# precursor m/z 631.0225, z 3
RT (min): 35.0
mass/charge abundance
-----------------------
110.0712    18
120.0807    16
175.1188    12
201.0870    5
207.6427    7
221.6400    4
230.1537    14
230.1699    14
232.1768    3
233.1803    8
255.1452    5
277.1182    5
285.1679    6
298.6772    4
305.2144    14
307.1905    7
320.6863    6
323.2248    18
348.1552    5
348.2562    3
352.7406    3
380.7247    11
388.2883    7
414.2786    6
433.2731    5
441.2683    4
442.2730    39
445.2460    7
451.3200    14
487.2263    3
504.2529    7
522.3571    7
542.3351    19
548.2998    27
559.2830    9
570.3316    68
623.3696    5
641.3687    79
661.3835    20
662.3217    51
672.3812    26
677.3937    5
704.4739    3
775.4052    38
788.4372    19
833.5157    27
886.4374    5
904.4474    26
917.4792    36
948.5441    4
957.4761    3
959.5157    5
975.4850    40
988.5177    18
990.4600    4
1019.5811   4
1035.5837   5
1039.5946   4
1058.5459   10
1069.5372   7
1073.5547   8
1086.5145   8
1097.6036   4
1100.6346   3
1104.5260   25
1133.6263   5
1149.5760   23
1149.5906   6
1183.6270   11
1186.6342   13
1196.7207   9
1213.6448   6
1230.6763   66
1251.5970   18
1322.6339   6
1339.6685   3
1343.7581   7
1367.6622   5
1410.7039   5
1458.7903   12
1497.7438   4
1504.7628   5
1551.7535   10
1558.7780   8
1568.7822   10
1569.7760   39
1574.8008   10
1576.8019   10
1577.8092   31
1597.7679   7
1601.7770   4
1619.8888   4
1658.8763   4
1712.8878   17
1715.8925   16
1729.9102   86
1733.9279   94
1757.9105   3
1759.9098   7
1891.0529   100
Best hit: (tmtpro)-QDLPNADEK(tmtpro)PR, probability 0.99
Modified residues: a TMTpro tag on the N-terminus and a TMTpro tag on K9
Formula: C69[13C]14H137N19[15N]4O26
Precursor error: +0.0 ppm
Matched intensity: 23%
Bond coverage: 10 of 10
Organism: Rattus norvegicus
Order not fixed by the main ion series: none
Peak annotations: 175.1188 -> y1, 704.4739 -> y3, 352.7406 -> y3++, 833.5157 -> y4, 948.5441 -> y5, 1019.5811 -> y6, 1133.6263 -> y7, 1230.6763 -> y8, 1343.7581 -> y9, 672.3812 -> y9++, 1458.7903 -> y10, 433.2731 -> b1, 548.2998 -> b2, 661.3835 -> b3, 1058.5459 -> b7, 1619.8888 -> b9, 255.1452 -> y2-NH3, 1213.6448 -> y8-NH3, 1891.0529 -> parent, 305.2144 -> cleaved tag
Probable co-eluting peptide: (tmtpro)-HQAFEAELSANQSR (3+), giving 504.2529 -> y4, 570.3316 -> b2, 641.3687 -> b3, 662.3217 -> y6, 775.4052 -> y7, 788.4372 -> b4, 904.4474 -> y8, 917.4792 -> b5, 975.4850 -> y9, 988.5177 -> b6, 1104.5260 -> y10, 1251.5970 -> y11, 1322.6339 -> y12

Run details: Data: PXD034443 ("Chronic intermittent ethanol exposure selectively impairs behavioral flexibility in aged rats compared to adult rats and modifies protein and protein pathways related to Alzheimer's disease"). The sample was obtained from Rattus norvegicus. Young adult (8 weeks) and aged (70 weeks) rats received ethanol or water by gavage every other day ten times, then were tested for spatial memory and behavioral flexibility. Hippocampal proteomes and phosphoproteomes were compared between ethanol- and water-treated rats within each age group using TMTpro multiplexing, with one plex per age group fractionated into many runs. Sample details: material: hippocampus; time: aged (70 weeks old at start); tmt mix: ethanol gavage and water gavage rats; fraction: 22. Enzymatic digestion was performed using trypsin. The mass spectrometer used for acquisition was Q Exactive HF.